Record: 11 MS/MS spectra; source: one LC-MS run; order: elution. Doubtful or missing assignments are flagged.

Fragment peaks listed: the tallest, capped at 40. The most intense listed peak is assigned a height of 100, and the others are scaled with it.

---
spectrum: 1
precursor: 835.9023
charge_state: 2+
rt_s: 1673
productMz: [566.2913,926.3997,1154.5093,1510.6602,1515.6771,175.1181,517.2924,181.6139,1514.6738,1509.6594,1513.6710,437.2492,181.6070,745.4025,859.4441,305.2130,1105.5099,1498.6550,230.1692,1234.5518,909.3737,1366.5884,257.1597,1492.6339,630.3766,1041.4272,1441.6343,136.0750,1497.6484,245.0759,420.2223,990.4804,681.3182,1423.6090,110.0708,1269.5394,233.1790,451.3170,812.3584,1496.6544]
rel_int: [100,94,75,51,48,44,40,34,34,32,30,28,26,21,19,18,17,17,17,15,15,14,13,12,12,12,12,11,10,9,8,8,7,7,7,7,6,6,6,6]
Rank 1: [TMTpro]-PDIDNMDEYVR
Estimated confidence: 0.99
Mass error: -2.5 ppm
Cleavages seen: 9 of 10
Precursor neutral mass: 1669.790 Da
Peaks accounted for:
136.0750: immonium Y
175.1181: y(1)
245.0759: int(DE)
257.1597: y(2)-17
305.2130: whole tag
420.2223: y(3)-17
437.2492: y(3)
517.2924: b(2)
566.2913: y(4)
630.3766: b(3)
681.3182: y(5)
745.4025: b(4)
812.3584: y(6)
859.4441: b(5)
909.3737: y(7)-17
926.3997: y(7)
990.4804: b(6)
1041.4272: y(8)
1105.5099: b(7)
1154.5093: y(9)
1234.5518: b(8)
1269.5394: y(10)

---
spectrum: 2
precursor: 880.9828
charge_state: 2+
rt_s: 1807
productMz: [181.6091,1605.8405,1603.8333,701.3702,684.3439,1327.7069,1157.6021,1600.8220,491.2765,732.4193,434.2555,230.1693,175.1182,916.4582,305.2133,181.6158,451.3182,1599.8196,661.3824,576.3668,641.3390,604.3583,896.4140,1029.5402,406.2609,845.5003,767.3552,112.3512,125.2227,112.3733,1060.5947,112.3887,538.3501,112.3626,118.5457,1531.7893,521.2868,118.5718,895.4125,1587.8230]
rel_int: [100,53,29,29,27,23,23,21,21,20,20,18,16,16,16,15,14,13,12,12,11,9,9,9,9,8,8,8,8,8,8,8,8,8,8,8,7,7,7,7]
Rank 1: [TMTpro]-EGIGAIGGTPPAFNR
Estimated confidence: 0.99
Mass error: -1.8 ppm
Cleavages seen: 8 of 14
Precursor neutral mass: 1759.951 Da
Peaks accounted for:
175.1182: y(1)
305.2133: whole tag
406.2609: a(1)
434.2555: b(1)
491.2765: b(2)
576.3668: a(3)
604.3583: b(3)
661.3824: b(4)
684.3439: y(6)-17
701.3702: y(6)
732.4193: b(5)
845.5003: b(6)
916.4582: y(9)
1029.5402: y(10)
1060.5947: b(9)
1157.6021: y(12)
1327.7069: y(14)

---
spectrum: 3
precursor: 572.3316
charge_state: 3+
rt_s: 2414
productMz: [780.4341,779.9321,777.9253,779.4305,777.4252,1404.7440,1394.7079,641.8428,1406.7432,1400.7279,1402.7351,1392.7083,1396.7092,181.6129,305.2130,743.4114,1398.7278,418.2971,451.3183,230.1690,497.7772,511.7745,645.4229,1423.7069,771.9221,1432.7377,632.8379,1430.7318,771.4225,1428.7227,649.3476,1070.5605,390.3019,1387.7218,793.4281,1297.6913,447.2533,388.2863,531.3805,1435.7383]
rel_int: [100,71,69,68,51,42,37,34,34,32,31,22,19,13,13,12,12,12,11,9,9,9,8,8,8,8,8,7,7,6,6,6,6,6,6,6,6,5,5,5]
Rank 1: [TMTpro]-ILNPEEIEK[TMTpro], carrying a sodium ion in place of a proton (+21.982 Da) at an undetermined site
Estimated confidence: 0.35
Precursor neutral mass: 1713.973 Da
Peaks accounted for:
305.2130: whole tag
390.3019: a(1)
418.2971: b(1)
451.3183: y(1)
531.3805: b(2)
645.4229: b(3)
649.3476: y(8)(2+)
1070.5605: y(6)
1297.6913: y(8)

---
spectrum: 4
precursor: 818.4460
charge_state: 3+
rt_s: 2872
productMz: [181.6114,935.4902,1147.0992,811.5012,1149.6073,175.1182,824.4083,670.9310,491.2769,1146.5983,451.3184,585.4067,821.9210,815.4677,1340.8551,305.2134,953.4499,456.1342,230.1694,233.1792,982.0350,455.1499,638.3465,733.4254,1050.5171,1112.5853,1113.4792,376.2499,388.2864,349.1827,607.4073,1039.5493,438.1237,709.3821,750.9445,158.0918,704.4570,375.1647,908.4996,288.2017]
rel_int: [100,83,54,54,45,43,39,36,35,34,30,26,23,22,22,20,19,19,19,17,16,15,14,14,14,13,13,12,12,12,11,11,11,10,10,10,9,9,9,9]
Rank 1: [TMTpro]-ADFADEC[Carbamidomethyl]PK[TMTpro]PELLAIR
Estimated confidence: 0.99
Mass error: -4.9 ppm
Cleavages seen: 11 of 15
Precursor neutral mass: 2452.316 Da
Peaks accounted for:
158.0918: y(1)-17
175.1182: y(1)
288.2017: y(2)
305.2134: whole tag
376.2499: b(1)
491.2769: b(2)
585.4067: y(5)
638.3465: b(3)
670.9310: y(9)(2+)
709.3821: b(4)
750.9445: y(10)(2+)
811.5012: y(7)
815.4677: y(11)(2+)
821.9210: b(9)(2+)
824.4083: b(5)
908.4996: y(13)(2+)
953.4499: b(6)
982.0350: y(14)(2+)
1039.5493: y(15)(2+)
1113.4792: b(7)
1340.8551: y(9)

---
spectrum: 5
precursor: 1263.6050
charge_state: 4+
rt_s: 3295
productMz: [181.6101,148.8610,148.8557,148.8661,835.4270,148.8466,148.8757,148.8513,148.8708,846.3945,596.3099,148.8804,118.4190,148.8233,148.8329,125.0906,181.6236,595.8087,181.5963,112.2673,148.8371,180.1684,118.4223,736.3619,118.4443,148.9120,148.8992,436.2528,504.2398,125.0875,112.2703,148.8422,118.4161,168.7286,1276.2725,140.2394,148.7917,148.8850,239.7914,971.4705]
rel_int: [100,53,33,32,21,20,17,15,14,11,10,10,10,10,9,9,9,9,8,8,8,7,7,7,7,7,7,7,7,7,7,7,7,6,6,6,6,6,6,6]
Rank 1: [TMTpro]-MENGVLGNALEGVHVEEEEGEK[TMTpro]TEDESLVENNDNIDEEAR as its M+1 isotope
Estimated confidence: 0.55
Precursor neutral mass: 5050.391 Da (M+1 peak)
Peaks accounted for:
436.2528: b(1)
504.2398: y(4)
736.3619: b(4)
835.4270: b(5)
846.3945: y(7)

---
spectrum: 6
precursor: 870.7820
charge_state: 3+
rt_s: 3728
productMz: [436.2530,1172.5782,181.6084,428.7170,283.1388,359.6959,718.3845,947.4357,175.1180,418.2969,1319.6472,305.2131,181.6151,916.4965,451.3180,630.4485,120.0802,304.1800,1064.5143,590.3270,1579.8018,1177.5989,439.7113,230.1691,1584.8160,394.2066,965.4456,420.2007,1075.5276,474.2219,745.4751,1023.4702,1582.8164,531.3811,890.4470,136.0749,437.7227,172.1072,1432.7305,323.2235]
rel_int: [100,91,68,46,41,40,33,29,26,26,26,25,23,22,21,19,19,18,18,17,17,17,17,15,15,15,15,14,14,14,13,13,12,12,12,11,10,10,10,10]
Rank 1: [TMTpro]-MPGQC[Carbamidomethyl]SVLLFPGQGSQVVGMGR as its M+1 isotope
Estimated confidence: 0.99
Cleavages seen: 12 of 21
Precursor neutral mass: 2609.324 Da (M+1 peak)
Peaks accounted for:
120.0802: immonium F
175.1180: y(1)
283.1388: int(PGQ)
305.2131: whole tag
420.2007: y(4)
436.2530: b(1)
590.3270: b(3)
718.3845: b(4)
890.4470: y(9)
947.4357: b(6)-18
965.4456: b(6)
1064.5143: b(7)
1075.5276: y(11)
1172.5782: y(12)
1177.5989: b(8)
1319.6472: y(13)
1432.7305: y(14)

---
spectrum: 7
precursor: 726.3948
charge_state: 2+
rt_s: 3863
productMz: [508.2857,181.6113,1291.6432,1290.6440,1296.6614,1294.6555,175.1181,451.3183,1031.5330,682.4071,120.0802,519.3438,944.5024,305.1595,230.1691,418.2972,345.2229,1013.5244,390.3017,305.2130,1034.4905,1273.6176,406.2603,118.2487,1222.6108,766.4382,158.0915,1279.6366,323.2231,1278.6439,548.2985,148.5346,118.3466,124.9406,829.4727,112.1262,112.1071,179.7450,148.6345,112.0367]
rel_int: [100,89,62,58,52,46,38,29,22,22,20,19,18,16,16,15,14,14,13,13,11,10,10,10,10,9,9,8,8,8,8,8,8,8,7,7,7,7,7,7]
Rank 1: [TMTpro]-LTYFDSVFR
Estimated confidence: 0.99
Mass error: -2.1 ppm
Cleavages seen: 7 of 8
Precursor neutral mass: 1450.775 Da
Peaks accounted for:
120.0802: immonium F
158.0915: y(1)-17
175.1181: y(1)
305.1595: y(2)-17
305.2130: whole tag
390.3017: a(1)
418.2972: b(1)
508.2857: y(4)
519.3438: b(2)
682.4071: b(3)
829.4727: b(4)
944.5024: b(5)
1013.5244: b(6)-18
1031.5330: b(6)
1034.4905: y(8)

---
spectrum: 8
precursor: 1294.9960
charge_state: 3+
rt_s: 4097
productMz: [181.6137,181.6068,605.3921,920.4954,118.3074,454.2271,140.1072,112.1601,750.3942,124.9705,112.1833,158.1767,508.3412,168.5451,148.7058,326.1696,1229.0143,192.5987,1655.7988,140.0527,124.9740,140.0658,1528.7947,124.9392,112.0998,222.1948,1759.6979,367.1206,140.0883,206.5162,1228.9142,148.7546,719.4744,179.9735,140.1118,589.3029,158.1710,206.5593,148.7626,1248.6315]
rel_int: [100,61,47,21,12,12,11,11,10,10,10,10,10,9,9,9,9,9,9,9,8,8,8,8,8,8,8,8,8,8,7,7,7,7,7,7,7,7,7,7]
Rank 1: [TMTpro]-TNETVAQEAYESEVQPLDQVAAEEVELPGK[TMTpro] as its M+1 isotope
Estimated confidence: 0.60
Precursor neutral mass: 3881.966 Da (M+1 peak)
Peaks accounted for:
508.3412: y(2)
605.3921: y(3)
750.3942: b(4)
920.4954: b(6)
1248.6315: b(9)

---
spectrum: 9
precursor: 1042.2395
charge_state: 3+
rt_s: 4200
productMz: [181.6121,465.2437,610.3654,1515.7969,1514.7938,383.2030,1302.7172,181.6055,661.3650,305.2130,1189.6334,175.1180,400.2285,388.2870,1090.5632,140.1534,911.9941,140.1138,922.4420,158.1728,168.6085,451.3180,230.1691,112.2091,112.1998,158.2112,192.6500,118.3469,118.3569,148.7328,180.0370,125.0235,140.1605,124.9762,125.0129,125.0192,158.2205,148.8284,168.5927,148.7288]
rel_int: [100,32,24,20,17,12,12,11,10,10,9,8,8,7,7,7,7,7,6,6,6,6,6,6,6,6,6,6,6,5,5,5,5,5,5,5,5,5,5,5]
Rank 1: [TMTpro]-C[Carbamidomethyl]PVC[Carbamidomethyl]TGVVK[TMTpro]PDIVFFGEPLPQR as its M+1 isotope
Estimated confidence: 0.90
Cleavages seen: 10 of 21
Precursor neutral mass: 3123.697 Da (M+1 peak)
Peaks accounted for:
175.1180: y(1)
305.2130: whole tag
383.2030: y(3)-17
400.2285: y(3)
465.2437: b(1)
610.3654: y(5)
661.3650: b(3)
922.4420: b(5)
1090.5632: y(9)
1189.6334: y(10)
1302.7172: y(11)
1514.7938: y(13)
1515.7969: y(13) 13C

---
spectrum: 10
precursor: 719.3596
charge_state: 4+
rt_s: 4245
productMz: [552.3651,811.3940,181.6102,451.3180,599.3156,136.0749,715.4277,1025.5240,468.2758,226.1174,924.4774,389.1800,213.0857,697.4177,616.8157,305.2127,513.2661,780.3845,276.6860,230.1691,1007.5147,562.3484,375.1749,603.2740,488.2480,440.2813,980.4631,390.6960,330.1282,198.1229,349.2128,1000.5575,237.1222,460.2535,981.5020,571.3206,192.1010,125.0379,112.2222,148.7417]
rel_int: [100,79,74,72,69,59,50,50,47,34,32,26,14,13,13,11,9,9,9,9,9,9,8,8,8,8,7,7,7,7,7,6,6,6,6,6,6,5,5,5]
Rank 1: [TMTpro]-YMPDLTPQYVDDMDGLYTK[TMTpro] as its M+1 isotope
Estimated confidence: 0.99
Cleavages seen: 9 of 18
Precursor neutral mass: 2873.409 Da (M+1 peak)
Peaks accounted for:
136.0749: immonium Y
198.1229: int(PQ-28)
213.0857: int(PD)
226.1174: int(PQ)
276.6860: y(2)(2+)
305.2127: whole tag
330.1282: int(VDD)
349.2128: y(3)-18(2+)
389.1800: int(PQY)
440.2813: a(1)
451.3180: y(1)
468.2758: b(1)
488.2480: int(PQYV)
552.3651: y(2)
571.3206: a(2)
599.3156: b(2)
603.2740: int(PQYVD)
697.4177: y(3)-18
715.4277: y(3)
811.3940: b(4)
924.4774: b(5)
1000.5575: y(6)
1007.5147: b(6)-18
1025.5240: b(6)

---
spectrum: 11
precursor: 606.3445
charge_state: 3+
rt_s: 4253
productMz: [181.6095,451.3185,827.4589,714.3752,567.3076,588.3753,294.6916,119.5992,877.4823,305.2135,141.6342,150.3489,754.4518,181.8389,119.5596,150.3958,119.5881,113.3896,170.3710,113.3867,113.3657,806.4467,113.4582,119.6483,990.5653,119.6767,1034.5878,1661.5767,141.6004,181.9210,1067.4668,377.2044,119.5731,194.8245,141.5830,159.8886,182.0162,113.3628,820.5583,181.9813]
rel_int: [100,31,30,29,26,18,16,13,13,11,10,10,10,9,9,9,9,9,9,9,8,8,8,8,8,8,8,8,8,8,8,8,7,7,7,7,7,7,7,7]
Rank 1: [TMTpro]-FDFLLAW[Dioxidation]HK[TMTpro]
Estimated confidence: 0.90
Mass error: -2.9 ppm
Cleavages seen: 7 of 8
Precursor neutral mass: 1816.012 Da
Peaks accounted for:
294.6916: y(2)(2+)
305.2135: whole tag
451.3185: y(1)
567.3076: b(2)
588.3753: y(2)
714.3752: b(3)
806.4467: y(3)
827.4589: b(4)
877.4823: y(4)
990.5653: y(5)

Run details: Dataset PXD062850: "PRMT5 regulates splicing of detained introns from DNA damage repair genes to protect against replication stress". Derived from Homo sapiens. Conditions of this sample: material: Merkel cell carcinoma cells. Enzyme: trypsin. The mass spectrometer used was Orbitrap Eclipse, with HCD as the fragmentation method.